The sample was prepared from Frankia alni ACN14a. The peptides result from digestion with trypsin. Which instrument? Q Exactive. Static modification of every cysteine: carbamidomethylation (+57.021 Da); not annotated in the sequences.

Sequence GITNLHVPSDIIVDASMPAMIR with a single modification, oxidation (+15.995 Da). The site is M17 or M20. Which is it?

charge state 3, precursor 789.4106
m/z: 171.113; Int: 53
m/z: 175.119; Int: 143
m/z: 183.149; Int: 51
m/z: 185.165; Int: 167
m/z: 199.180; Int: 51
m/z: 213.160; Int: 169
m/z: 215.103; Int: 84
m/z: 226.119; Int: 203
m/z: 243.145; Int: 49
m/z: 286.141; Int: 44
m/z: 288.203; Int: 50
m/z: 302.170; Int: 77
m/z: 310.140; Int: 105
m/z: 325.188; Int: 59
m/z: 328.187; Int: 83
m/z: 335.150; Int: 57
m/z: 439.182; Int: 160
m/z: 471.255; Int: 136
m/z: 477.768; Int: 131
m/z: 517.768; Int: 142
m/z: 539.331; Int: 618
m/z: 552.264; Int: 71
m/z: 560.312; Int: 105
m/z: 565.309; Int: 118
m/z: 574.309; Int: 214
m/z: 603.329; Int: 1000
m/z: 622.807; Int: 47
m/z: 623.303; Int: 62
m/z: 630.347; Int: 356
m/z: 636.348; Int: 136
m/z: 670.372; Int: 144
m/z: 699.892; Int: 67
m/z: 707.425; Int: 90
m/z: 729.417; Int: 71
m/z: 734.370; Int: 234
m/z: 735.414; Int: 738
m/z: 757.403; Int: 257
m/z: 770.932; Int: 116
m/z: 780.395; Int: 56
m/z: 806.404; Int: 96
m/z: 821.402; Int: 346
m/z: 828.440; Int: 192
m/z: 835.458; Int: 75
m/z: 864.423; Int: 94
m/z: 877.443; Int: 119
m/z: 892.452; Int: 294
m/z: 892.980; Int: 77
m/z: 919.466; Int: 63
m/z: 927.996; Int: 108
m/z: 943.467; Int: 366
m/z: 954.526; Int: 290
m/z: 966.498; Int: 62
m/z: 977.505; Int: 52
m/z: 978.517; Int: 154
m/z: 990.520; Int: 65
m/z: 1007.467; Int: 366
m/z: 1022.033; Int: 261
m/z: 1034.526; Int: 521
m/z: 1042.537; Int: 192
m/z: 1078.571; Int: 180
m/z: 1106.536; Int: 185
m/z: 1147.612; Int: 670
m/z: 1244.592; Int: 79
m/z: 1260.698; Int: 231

ion(s): y5^2+ at 302.170, y5 at 603.329 and b19^2+ at 966.498 | fits: M20 | does not fit: M17. Result: site M20, GITNLHVPSDIIVDASMPAM[+15.9949]IR.

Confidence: 99%
Explained peaks: b2 = 171.113, y1 = 175.119, internal IV-CO = 185.165, internal IV = 213.160, internal VD = 215.103, internal VDA = 286.141, y2 = 288.203, y5^2+ = 302.170, internal IVD = 328.187, b10^2+ = 517.768, y5-CH4SO = 539.331, b11-H2O^2+ = 565.309, b11^2+ = 574.309, y5 = 603.329, b6 = 636.348, y6-CH4SO = 670.372, a7 = 707.425, y6 = 734.370, b7 = 735.414, y7-CH4SO = 757.403, y7 = 821.402, y8-CH4SO = 828.440, y9-CH4SO = 943.467, b19^2+ = 966.498, y9 = 1007.467, b10 = 1034.526, y10-CH4SO = 1042.537, y10 = 1106.536, b11 = 1147.612, b12 = 1260.698